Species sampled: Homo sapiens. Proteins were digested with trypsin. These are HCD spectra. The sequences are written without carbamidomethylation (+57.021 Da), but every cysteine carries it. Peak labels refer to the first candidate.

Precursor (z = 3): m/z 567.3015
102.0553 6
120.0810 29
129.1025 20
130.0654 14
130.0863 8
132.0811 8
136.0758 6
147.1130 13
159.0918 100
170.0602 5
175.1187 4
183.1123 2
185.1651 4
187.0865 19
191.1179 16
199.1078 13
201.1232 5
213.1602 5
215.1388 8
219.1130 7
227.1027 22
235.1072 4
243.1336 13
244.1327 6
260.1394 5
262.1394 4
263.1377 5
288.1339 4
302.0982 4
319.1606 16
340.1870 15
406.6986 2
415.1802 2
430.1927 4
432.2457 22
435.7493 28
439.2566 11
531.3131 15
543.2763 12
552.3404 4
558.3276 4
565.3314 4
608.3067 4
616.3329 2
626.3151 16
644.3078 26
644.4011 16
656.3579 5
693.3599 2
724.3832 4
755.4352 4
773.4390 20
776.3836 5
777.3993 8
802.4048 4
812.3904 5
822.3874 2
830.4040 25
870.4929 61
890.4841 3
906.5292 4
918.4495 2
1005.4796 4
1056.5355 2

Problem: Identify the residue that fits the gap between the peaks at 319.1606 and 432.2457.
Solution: It works out to 113.0851, which fits leucine or isoleucine (L/I) (residue mass 113.0841).

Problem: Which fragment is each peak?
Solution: [(147.1130, "y1 +K"), (262.1394, "y2 +D"), (319.1606, "y3 +G"), (432.2457, "y4 +I"), (531.3131, "y5 +V"), (644.4011, "y6 +L"), (773.4390, "y7 +E"), (870.4929, "y8 +P"), (435.7493, "y8++"), (187.0865, "b3++ +KN[Deamidated]E"), (430.1927, "b4 +G"), (543.2763, "b5 +L"), (830.4040, "b7 +TW"), (777.3993, "b14++"), (129.1025, "y1-H2O"), (130.0863, "y1-NH3"), (755.4352, "y7-H2O"), (227.1027, "b2-NH3"), (263.1377, "b5-H2O++"), (626.3151, "b6-H2O"), (812.3904, "b7-H2O"), (406.6986, "b7-H2O++"), (802.4048, "a7"), (185.1651, "int(LV-CO)"), (213.1602, "int(LV)"), (215.1388, "int(LT)"), (243.1336, "int(EL)"), (260.1394, "int(TW-CO)"), (288.1339, "int(TW)"), (302.0982, "int(N[Deamidated]EG)"), (340.1870, "int(PEL)"), (415.1802, "int(N[Deamidated]EGL)"), (439.2566, "int(PELV)"), (552.3404, "int(PELVI)"), (102.0553, "immonium E"), (159.0918, "immonium W")]

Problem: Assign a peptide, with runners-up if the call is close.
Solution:
- KN[Deamidated]EGLTWPELVIGDK 0.99

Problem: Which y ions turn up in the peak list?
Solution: y1, y2, y3, y4, y5, y6, y7 and y8.